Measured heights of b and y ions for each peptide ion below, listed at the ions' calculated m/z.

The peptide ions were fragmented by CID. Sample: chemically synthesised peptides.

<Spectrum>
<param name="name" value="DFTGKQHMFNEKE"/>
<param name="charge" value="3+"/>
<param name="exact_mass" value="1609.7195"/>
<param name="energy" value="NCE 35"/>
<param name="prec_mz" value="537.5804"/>
<mz_array>263.103 276.155 364.150 399.179 405.198 407.696 467.708 473.216 519.241 546.750 595.785 603.772 624.296 666.309 668.293 674.819 677.325 732.340 748.354 797.350 814.384 934.409 945.425</mz_array>
<intensity_array>8.0 4.0 3.0 8.0 2.0 17.0 2.0 12.0 11.0 1.0 4.0 3.0 33.0 32.0 20.0 100.0 11.0 34.0 1.0 11.0 8.0 1.0 1.0</intensity_array>
<ion>"b2" "y2" "b3" "y6^2" "y3" "b7^2" "y7^2" "b8^2" "y4" "b9^2" "y9^2" "b10^2" "y10^2" "y5" "b11^2" "y11^2" "b6" "b12^2" "y12^2" "y6" "b7" "y7" "b8"</ion>
</Spectrum>

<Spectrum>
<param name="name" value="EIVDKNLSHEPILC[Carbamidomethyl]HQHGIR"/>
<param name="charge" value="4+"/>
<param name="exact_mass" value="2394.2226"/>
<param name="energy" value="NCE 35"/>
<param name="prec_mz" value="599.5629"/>
<mz_array>175.119 243.134 288.203 340.843 345.224 346.186 374.204 410.889 454.219 457.229 482.283 499.590 510.761 518.775 528.600 550.284 566.295 567.303 583.296 585.324 604.309 610.342 615.830 638.656 647.008 680.351 684.342 685.350 699.367 718.373 741.044 744.906 747.401 748.881 756.067 792.397 824.922 893.451 899.483 905.960 907.432 1020.516</mz_array>
<intensity_array>1.0 3.0 6.0 1.0 5.0 1.0 3.0 9.0 2.0 1.0 11.0 19.0 8.0 4.0 3.0 3.0 3.0 11.0 21.0 3.0 3.0 4.0 100.0 4.0 17.0 12.0 2.0 21.0 2.0 33.0 2.0 1.0 2.0 8.0 2.0 3.0 3.0 1.0 2.0 2.0 2.0 2.0</intensity_array>
<ion>"y1" "b2" "y2" "y8^3" "y3" "b9^3" "y6^2" "y10^3" "y7^2" "b4" "y4" "y12^3" "y8^2" "b9^2" "y13^3" "b14^3" "y14^3" "y9^2" "b10^2" "b5" "y15^3" "y5" "y10^2" "b16^3" "y16^3" "y11^2" "b17^3" "y17^3" "b6" "y18^3" "b19^3" "b13^2" "y6" "y12^2" "y19^3" "y13^2" "b14^2" "b15^2" "b8" "y15^2" "y7" "y8"</ion>
</Spectrum>

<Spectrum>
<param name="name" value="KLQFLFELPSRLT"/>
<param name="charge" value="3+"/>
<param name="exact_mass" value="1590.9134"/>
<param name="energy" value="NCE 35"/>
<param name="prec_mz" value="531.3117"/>
<mz_array>287.171 343.713 370.245 389.251 408.235 453.758 476.283 481.769 510.300 517.313 558.826 573.336 611.845 630.397 680.393 686.420 736.935 777.466 815.462 906.508 1019.592</mz_array>
<intensity_array>37.0 8.0 2.0 3.0 1.0 10.0 6.0 3.0 52.0 2.0 2.0 100.0 2.0 5.0 5.0 5.0 13.0 3.0 2.0 26.0 12.0</intensity_array>
<ion>"y5^2" "y6^2" "b3" "y3" "y7^2" "b7^2" "y4" "y8^2" "b8^2" "b4" "b9^2" "y5" "y10^2" "b5" "b11^2" "y6" "b12^2" "b6" "y7" "b7" "b8"</ion>
</Spectrum>

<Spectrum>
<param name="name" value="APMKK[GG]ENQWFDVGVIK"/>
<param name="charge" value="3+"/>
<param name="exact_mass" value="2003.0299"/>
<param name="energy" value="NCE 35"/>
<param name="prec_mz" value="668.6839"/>
<mz_array>260.197 300.138 315.695 335.689 359.265 389.229 400.210 416.287 428.233 457.232 482.269 515.355 521.261 546.298 603.319 614.301 630.382 687.835 745.348 777.451 788.910 794.882 799.413 823.393 852.957 872.927 913.456 918.477 929.469 963.530 967.004 1041.515 1091.588 1205.631</mz_array>
<intensity_array>7.0 2.0 1.0 1.0 2.0 2.0 2.0 10.0 4.0 9.0 4.0 41.0 21.0 2.0 7.0 44.0 48.0 16.0 19.0 100.0 10.0 5.0 11.0 7.0 11.0 28.0 8.0 12.0 17.0 51.0 5.0 4.0 3.0 2.0</intensity_array>
<ion>"y2" "b3" "y6^2" "b5^2" "y3" "y7^2" "b6^2" "y4" "b4" "b7^2" "y8^2" "y5" "b8^2" "y9^2" "y10^2" "b9^2" "y6" "b10^2" "b11^2" "y7" "y12^2" "b12^2" "b6" "b13^2" "y13^2" "b14^2" "b7" "y14^2" "b15^2" "y8" "y15^2" "b8" "y9" "y10"</ion>
</Spectrum>

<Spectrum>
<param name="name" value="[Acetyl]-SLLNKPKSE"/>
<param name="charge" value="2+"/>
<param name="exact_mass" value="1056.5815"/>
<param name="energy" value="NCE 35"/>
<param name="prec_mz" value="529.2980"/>
<mz_array>235.092 243.134 348.208 351.693 356.218 363.187 408.235 455.771 460.240 464.777 470.261 588.335 598.356 695.409 702.378 815.462 823.504 910.536 928.546</mz_array>
<intensity_array>16.0 28.0 2.0 6.0 21.0 3.0 30.0 15.0 53.0 43.0 4.0 29.0 2.0 3.0 100.0 31.0 31.0 2.0 2.0</intensity_array>
<ion>"y2" "b2" "b6^2" "y6^2" "b3" "y3" "y7^2" "b8^2" "y4" "y8^2" "b4" "y5" "b5" "b6" "y6" "y7" "b7" "b8" "y8"</ion>
</Spectrum>

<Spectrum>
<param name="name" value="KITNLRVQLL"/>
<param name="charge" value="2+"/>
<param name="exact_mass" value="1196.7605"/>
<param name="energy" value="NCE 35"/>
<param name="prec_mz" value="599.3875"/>
<mz_array>242.186 245.186 343.234 373.245 413.269 457.277 472.313 477.298 478.798 533.840 535.340 570.361 628.414 726.462 741.498 825.531 855.541 953.589 956.589 1066.673 1069.673</mz_array>
<intensity_array>6.0 5.0 2.0 2.0 5.0 1.0 2.0 31.0 1.0 99.0 3.0 4.0 17.0 10.0 12.0 18.0 17.0 11.0 100.0 2.0 46.0</intensity_array>
<ion>"b2" "y2" "b3" "y3" "b7^2" "b4" "y4" "b8^2" "y8^2" "b9^2" "y9^2" "b5" "y5" "b6" "y6" "b7" "y7" "b8" "y8" "b9" "y9"</ion>
</Spectrum>

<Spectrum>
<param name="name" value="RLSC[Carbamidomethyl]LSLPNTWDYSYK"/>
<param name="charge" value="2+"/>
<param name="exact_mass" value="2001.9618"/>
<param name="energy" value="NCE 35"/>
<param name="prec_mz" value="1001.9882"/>
<mz_array>310.176 397.208 517.255 560.271 630.339 675.298 687.322 717.371 803.888 830.455 847.404 861.378 927.508 928.935 962.425 1041.551 1076.468 1142.599 1173.521 1286.605 1328.678 1373.637 1443.705 1486.721 1606.768 1693.800 1856.864</mz_array>
<intensity_array>5.0 11.0 3.0 44.0 9.0 16.0 2.0 16.0 13.0 100.0 3.0 12.0 5.0 2.0 9.0 13.0 3.0 15.0 69.0 8.0 22.0 7.0 79.0 2.0 21.0 17.0 12.0</intensity_array>
<ion>"y2" "y3" "b4" "y4" "b5" "y5" "y11^2" "b6" "b13^2" "b7" "b14^2" "y6" "b8" "b15^2" "y7" "b9" "y8" "b10" "y9" "y10" "b11" "y11" "b12" "y12" "b13" "b14" "b15"</ion>
</Spectrum>

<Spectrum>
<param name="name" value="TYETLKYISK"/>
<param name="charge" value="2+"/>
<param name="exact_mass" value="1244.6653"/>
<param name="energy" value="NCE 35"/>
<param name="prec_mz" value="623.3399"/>
<mz_array>234.145 265.118 347.229 376.239 394.161 426.763 491.284 495.209 506.771 510.292 550.287 572.816 608.293 638.387 736.388 751.471 852.519 899.451 981.562 1012.535 1099.567 1144.625</mz_array>
<intensity_array>19.0 32.0 7.0 5.0 14.0 4.0 52.0 10.0 1.0 43.0 2.0 44.0 9.0 36.0 3.0 29.0 71.0 14.0 100.0 27.0 10.0 1.0</intensity_array>
<ion>"y2" "b2" "y3" "y6^2" "b3" "y7^2" "y8^2" "b4" "b8^2" "y4" "b9^2" "y9^2" "b5" "y5" "b6" "y6" "y7" "b7" "y8" "b8" "b9" "y9"</ion>
</Spectrum>

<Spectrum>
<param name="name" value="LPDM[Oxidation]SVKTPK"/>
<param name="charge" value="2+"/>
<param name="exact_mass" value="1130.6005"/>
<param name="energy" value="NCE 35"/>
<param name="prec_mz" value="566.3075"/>
<mz_array>211.144 244.166 326.171 345.213 403.726 444.728 461.239 473.308 493.255 509.766 659.409 787.402 806.444 888.450 921.471 985.502 1018.524</mz_array>
<intensity_array>4.4 28.9 11.1 22.2 11.1 11.1 26.7 13.3 13.3 100.0 20.0 28.9 20.0 26.7 22.2 6.7 4.4</intensity_array>
<ion>"b2" "y2" "b3" "y3" "y7^2" "b8^2" "y8^2" "y4" "b9^2" "y9^2" "y6" "b7" "y7" "b8" "y8" "b9" "y9"</ion>
</Spectrum>

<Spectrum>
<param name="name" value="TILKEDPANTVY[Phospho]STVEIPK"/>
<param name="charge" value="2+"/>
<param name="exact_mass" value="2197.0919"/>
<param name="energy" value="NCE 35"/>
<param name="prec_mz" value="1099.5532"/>
<mz_array>328.223 357.250 456.318 486.292 585.361 686.408 700.388 701.337 713.337 749.863 773.440 797.440 856.911 868.477 871.898 921.432 935.945 977.974 982.520 992.487 1016.470 1026.500 1049.029 1083.568 1115.538 1182.636 1216.586 1330.629 1401.666 1425.666 1498.719 1512.698 1613.746 1712.814 1742.788 1841.857 1954.941</mz_array>
<intensity_array>1.0 6.0 2.0 14.0 12.0 2.0 61.0 8.0 3.0 2.0 6.0 2.0 4.0 16.0 2.0 6.0 12.0 6.0 10.0 23.0 11.0 6.0 2.0 6.0 5.0 9.0 9.0 9.0 6.0 5.0 100.0 2.0 13.0 7.0 5.0 9.0 38.0</intensity_array>
<ion>"b3" "y3" "b4" "y4" "y5" "y6" "b6" "y12^2" "b12^2" "y13^2" "y7" "b7" "b15^2" "b8" "y15^2" "b16^2" "y16^2" "b17^2" "b9" "y17^2" "y8" "b18^2" "y18^2" "b10" "y9" "b11" "y10" "y11" "y12" "b12" "y13" "b13" "y14" "b15" "y15" "b16" "b17"</ion>
</Spectrum>

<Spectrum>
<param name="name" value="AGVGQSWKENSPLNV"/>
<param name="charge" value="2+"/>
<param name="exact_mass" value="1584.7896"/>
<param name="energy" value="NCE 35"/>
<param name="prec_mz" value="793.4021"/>
<mz_array>232.129 285.156 345.213 413.214 442.266 500.246 529.298 572.773 587.299 621.299 643.341 651.328 677.841 679.839 686.326 729.373 734.863 757.884 772.384 814.421 900.479 943.463 1057.506 1086.558 1144.538 1173.590 1241.591 1301.648 1354.675 1358.670</mz_array>
<intensity_array>5.0 2.0 2.0 13.0 62.0 6.0 21.0 2.0 2.0 10.0 10.0 7.0 24.0 11.0 15.0 9.0 48.0 5.0 10.0 8.0 28.0 13.0 32.0 22.0 100.0 29.0 2.0 2.0 22.0 4.0</intensity_array>
<ion>"y2" "b4" "y3" "b5" "y4" "b6" "y5" "b11^2" "y10^2" "b12^2" "y6" "y11^2" "b13^2" "y12^2" "b7" "y13^2" "b14^2" "y14^2" "y7" "b8" "y8" "b9" "b10" "y9" "b11" "y10" "b12" "y11" "b13" "y12"</ion>
</Spectrum>